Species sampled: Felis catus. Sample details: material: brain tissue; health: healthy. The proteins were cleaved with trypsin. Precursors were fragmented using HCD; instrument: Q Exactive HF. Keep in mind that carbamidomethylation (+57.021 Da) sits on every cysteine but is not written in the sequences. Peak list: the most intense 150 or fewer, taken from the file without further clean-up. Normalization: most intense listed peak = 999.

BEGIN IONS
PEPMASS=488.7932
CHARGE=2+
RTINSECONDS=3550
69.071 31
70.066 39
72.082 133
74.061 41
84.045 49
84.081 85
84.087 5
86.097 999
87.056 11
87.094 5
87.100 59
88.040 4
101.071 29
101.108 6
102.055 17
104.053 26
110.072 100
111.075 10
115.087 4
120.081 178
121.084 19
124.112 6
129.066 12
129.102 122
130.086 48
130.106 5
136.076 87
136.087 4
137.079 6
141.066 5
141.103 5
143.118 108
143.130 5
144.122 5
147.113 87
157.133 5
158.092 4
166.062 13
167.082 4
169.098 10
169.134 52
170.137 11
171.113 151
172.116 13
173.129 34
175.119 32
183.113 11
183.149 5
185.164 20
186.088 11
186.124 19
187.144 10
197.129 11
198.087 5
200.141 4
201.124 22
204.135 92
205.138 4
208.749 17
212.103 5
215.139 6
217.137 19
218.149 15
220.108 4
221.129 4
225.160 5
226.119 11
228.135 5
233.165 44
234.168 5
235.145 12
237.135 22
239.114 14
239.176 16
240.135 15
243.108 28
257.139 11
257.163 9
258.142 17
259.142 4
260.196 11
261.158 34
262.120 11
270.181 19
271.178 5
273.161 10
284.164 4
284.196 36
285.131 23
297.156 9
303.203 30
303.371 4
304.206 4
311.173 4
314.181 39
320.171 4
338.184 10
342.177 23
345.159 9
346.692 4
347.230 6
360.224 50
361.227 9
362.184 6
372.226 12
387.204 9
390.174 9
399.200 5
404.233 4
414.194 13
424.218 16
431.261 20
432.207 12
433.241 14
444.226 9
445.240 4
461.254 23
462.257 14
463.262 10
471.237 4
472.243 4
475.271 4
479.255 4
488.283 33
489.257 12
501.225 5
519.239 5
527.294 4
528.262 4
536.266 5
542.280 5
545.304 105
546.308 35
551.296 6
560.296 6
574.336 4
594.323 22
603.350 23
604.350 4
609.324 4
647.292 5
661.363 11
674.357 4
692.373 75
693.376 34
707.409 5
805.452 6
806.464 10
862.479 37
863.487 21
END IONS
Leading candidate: GLVLGIYNK [very high]
PTMs: none; Bond coverage: 6 of 8; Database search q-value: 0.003; Species: Felis catus; Measured neutral mass: 975.572 Da
Identified fragments: L/I immonium at 86.097, b2 at 171.113, V immonium at 72.082, y1-H2O at 129.102, a2 at 143.118, y1 at 147.113, Y immonium at 136.076, K-NH3 immonium at 84.081, L/I immonium 13C at 87.100, y1-NH3 at 130.086, int LGI at 284.196, y2 at 261.158, y5 at 594.323, b3 at 270.181, y3 at 424.218, b2 13C at 172.116, N immonium at 87.056, Y immonium 13C at 137.079, K immonium at 101.108, y6 at 707.409, y1-H2O 13C at 130.106, a2 13C at 144.122